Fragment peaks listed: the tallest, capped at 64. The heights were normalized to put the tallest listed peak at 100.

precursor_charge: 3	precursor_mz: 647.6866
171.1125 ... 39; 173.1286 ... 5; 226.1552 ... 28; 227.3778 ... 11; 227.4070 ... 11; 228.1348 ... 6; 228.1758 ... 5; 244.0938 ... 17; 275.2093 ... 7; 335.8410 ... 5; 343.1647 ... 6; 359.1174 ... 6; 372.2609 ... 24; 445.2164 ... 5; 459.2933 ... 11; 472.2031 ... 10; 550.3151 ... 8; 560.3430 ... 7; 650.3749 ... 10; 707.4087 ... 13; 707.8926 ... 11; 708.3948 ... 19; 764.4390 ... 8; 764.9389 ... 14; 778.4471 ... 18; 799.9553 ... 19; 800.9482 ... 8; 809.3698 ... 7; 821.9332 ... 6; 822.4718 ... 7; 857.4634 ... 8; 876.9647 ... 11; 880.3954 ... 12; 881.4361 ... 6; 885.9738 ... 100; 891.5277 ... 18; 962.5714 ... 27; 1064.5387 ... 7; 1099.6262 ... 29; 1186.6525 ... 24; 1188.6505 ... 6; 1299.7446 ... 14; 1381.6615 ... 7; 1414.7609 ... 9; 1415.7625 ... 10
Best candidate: AVGDALDLSHALAFTSPKK
P(correct): 99%
Elemental formula: C87H141N23O27; Theoretical neutral mass: 1940.0367 Da; Share of listed intensity explained: 81%; Cleavages seen: 16 of 18; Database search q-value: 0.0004; Protein's organism: Streptococcus pneumoniae; Order taken from the database: A1-V2
Peak assignments:
275.2093	y2
372.2609	y3
459.2933	y4
560.3430	y5
707.4087	y6
778.4471	y7
891.5277	y8
962.5714	y9
1099.6262	y10
550.3151	y10(2+)
1186.6525	y11
1299.7446	y12
650.3749	y12(2+)
1414.7609	y13
707.8926	y13(2+)
764.4390	y14(2+)
799.9553	y15(2+)
857.4634	y16(2+)
885.9738	y17(2+)
171.1125	b2
228.1348	b3
343.1647	b4
876.9647	y17-18(2+)
226.1552	int. PK
244.0938	int. GDA
708.3948	y13(2+) iso1
764.9389	y14(2+) iso1
1415.7625	y13 iso1

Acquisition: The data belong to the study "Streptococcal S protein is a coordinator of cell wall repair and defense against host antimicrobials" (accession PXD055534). In terms of species, the sample is from Streptococcus pneumoniae D39. Sample details: strain: D39; material: cell lysate; medium: C+Y medium; time: exponential phase (OD600 0.2); extract: GFP-Trap pull-down. The digest was prepared with trypsin. Measured on Orbitrap Exploris 480.